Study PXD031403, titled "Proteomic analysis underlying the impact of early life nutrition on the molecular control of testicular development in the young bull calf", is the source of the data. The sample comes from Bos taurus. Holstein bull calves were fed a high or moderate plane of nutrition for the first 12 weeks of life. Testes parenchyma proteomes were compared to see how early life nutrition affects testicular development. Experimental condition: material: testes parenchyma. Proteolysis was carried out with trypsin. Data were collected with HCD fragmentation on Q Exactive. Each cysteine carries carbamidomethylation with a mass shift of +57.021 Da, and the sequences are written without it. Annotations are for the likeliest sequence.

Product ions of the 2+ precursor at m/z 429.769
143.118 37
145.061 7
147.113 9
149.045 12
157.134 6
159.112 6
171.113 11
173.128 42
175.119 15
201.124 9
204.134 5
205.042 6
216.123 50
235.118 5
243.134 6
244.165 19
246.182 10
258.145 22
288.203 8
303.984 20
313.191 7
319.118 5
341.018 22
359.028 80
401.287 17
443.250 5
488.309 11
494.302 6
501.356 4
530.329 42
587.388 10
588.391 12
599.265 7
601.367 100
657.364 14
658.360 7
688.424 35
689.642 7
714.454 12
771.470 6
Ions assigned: 147.113 = y1+ +K, 246.182 = y2+ +V, 488.309 = y4+ +LE, 688.424 = y6+ +SL, 171.113 = b2+ +GL, 258.145 = b3+ +S, 143.118 = a2+
Ranked matches:
  GLSLLEVK	0.98
Modified residues: none | Elemental formula: C39H71N9O12 | Monoisotopic mass: 857.5222 Da | Cleavages seen: 5 of 7 | From protein: Neuroguidin (NGDN, Q2KII6) | Protein's organism: Bos taurus | Precursor neutral mass: 857.523 Da | Stretches of unproven order: G1-L2, L5-E6
Probable second peptide in the scan: SGLAELLR/2 at m/z 429.76, with 145.061 = b2+, 175.119 = y1+, 288.203 = y2+, 401.287 = y3+, 530.329 = y4+, 601.367 = y5+, 714.454 = y6+, 771.470 = y7+